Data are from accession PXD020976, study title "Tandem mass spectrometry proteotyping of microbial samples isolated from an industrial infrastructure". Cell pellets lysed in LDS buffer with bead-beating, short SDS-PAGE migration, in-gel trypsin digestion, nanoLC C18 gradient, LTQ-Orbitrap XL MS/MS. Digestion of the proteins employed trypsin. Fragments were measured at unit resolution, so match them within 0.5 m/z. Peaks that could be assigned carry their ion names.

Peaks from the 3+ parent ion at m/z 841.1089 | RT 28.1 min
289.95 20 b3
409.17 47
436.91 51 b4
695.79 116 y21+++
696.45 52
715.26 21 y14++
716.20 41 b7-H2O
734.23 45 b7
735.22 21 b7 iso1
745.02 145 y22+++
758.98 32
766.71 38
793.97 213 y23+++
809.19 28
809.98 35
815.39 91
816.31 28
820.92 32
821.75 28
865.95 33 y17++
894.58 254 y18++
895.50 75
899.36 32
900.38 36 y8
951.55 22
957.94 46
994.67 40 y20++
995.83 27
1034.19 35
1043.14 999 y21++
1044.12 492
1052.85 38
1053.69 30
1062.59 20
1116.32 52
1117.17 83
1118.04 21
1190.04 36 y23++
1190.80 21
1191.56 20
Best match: AAFFPSIGLTSNVGTASGALHDLFK [good, 90%]
Calculated monoisotopic mass: 2520.3013 Da
Precursor mass error: +1.4 ppm
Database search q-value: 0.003
Neutral mass: 2520.305 Da